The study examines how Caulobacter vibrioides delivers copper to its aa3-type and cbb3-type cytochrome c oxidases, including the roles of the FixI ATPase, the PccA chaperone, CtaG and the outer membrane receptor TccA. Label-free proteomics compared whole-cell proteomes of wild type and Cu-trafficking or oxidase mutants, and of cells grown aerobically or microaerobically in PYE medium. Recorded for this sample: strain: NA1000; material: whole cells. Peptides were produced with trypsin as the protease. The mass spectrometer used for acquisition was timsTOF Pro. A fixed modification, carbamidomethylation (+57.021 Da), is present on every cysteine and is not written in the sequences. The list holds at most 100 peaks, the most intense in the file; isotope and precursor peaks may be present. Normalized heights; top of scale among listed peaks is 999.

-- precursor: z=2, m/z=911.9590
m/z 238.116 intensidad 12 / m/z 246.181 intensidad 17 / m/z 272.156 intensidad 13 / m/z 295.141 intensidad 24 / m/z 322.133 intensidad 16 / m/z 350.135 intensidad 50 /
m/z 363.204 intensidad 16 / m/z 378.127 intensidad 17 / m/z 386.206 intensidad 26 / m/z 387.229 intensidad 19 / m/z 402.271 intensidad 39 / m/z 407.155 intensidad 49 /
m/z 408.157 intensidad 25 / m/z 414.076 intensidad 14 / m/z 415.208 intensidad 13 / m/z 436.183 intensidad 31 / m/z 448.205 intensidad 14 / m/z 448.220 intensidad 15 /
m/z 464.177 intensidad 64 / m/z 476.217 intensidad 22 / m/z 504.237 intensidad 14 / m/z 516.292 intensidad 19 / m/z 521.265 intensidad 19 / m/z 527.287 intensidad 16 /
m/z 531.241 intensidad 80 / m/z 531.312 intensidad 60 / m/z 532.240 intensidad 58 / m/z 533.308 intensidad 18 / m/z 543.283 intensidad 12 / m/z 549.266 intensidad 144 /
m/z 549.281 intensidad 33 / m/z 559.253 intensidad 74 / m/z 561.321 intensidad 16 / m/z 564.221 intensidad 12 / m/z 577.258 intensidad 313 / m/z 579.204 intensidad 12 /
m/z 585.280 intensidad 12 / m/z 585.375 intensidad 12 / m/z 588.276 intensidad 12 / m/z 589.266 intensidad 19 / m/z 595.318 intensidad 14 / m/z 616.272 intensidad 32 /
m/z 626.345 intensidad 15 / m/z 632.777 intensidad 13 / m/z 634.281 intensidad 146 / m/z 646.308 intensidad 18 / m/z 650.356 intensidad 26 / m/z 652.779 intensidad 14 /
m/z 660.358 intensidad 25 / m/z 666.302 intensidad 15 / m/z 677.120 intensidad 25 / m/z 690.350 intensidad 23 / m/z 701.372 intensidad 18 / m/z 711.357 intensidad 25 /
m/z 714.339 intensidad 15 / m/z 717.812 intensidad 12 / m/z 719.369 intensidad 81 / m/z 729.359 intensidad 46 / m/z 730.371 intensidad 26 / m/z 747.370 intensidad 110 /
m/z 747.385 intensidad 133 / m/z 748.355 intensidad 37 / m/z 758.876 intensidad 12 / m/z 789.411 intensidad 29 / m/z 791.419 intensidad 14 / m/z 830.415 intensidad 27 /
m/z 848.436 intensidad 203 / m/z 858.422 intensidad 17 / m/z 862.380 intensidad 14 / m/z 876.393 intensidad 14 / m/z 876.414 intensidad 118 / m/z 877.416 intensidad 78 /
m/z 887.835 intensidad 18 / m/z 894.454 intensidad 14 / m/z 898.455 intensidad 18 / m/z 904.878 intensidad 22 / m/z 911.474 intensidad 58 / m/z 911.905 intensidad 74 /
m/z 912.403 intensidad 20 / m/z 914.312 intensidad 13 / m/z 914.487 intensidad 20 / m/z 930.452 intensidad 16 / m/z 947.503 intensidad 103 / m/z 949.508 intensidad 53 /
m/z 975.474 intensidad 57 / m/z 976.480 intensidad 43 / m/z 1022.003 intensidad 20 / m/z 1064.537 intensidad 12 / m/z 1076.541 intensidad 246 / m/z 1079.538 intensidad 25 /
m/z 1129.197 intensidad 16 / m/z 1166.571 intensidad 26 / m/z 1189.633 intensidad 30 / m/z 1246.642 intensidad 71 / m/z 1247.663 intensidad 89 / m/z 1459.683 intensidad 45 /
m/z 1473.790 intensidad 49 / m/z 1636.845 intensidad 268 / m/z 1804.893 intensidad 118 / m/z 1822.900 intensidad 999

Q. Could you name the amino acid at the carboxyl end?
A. K, that is, lysine.

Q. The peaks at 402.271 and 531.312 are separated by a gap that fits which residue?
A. Delta = 129.041; match: glutamate (E) (residue mass 129.043).

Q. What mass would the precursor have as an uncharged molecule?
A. (m/z − 1.00728) × 2 = 1821.903 Da.

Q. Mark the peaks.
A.
precursor: 1822.90
b6: 577.26
y16: 1636.85
b11: 1076.54
y8: 848.44
b7: 634.28
a6: 549.27
y7: 747.39
b9: 876.41
b8: 747.37
y9: 947.50
a8: 719.37
b9 13C: 877.42
b6-H2O: 559.25
y12: 1246.64
b5: 464.18
y5: 531.31
b10: 975.47
b3: 350.14
y15: 1473.79
b4: 407.16
b8-H2O: 729.36
b10 13C: 976.48
y4: 402.27
b7-H2O: 616.27
a5: 436.18
y11: 1189.63
y8-H2O: 830.42
b4 13C: 408.16
y6: 660.36
y2: 246.18
y11++: 595.32

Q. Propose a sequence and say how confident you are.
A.
  GEYGGLGLEVTSEEGVVK (prob. 99%)

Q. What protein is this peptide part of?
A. Carboxy-terminal processing protease (CCNA_03548, A0A0H3CF90), residues 96 to 113.

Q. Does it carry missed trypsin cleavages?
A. Count: 0.